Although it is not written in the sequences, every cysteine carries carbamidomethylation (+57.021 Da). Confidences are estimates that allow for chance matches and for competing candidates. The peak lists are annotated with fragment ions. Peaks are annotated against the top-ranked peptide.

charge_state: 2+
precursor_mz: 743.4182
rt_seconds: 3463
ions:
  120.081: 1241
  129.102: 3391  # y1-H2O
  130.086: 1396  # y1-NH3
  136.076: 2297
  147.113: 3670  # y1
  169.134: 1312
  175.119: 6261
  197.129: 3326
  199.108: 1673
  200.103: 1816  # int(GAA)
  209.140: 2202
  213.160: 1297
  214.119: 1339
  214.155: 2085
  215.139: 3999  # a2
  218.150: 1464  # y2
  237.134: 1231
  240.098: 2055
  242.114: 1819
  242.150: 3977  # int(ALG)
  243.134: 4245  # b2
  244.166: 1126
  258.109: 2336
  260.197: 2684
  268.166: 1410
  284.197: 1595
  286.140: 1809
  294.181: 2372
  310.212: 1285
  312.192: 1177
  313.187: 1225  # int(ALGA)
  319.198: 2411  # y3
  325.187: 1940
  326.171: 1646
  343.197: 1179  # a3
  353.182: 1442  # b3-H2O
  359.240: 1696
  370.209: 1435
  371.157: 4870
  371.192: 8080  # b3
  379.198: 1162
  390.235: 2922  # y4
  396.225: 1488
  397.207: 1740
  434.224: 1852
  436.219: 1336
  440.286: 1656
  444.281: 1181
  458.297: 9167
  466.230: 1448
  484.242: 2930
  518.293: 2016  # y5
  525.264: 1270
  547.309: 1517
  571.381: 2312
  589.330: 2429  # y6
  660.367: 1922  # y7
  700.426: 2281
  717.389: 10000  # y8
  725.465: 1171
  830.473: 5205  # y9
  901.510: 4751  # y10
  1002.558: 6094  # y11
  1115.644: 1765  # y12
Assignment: IQ(deam)QLTALGAAQATAK
Match confidence: 0.85
Other contenders: IQQ(deam)LTALGAAQATAK, probability 0.15
The peaks do not settle the modification site.
Modifications: deamidation on Q2; Mass error: +1.3 ppm; Intensity explained: 46%; Protein's organism: Homo sapiens

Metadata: Biological source: Homo sapiens. Conditions of this sample: clinical group: histologically normal; time: fetal; material: brain; extract: basic reversed-phase peptide fractionation; method: basic reversed-phase fractionation, LTQ Orbitrap Elite; fraction: 16. Proteolysis: trypsin. Fragmented using HCD.